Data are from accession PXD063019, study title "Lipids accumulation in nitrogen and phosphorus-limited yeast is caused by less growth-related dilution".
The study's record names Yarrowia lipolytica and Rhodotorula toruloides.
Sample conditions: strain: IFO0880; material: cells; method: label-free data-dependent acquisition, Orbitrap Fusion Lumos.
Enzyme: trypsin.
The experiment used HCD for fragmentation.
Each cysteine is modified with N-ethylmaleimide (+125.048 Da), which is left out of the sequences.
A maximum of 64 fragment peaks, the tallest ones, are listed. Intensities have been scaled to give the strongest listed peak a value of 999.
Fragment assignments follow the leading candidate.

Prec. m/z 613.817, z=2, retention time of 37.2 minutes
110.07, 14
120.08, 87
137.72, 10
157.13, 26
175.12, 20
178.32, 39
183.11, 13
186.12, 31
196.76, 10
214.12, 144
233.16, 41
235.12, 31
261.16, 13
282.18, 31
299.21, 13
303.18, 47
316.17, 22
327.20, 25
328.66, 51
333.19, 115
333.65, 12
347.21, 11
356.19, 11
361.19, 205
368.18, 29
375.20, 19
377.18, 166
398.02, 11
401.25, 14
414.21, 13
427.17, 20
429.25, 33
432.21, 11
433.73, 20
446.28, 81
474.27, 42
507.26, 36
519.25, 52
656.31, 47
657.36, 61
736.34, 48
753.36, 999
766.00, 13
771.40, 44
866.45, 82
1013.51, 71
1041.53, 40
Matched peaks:
175.12 y1
303.18 y2
432.21 y3
519.25 y4
656.31 y5
328.66 y5 2+
753.36 y6
377.18 y6 2+
866.45 y7
433.73 y7 2+
1013.51 y8
507.26 y8 2+
214.12 b3
361.19 b4
474.27 b5
414.21 y3-H2O
736.34 y6-NH3
368.18 y6-H2O 2+
186.12 a3
333.19 a4
446.28 a5
235.12 internal PH
110.07 Imm-H
120.08 Imm-F
Ranking:
#1 GGVFIPHSEQR (prob. 0.99)
Mods: none
Calculated monoisotopic mass: 1225.6204 Da
Cleavages seen: 8 of 10
Neutral mass: 1225.619 Da
Order not shown by the fragments: G1-V3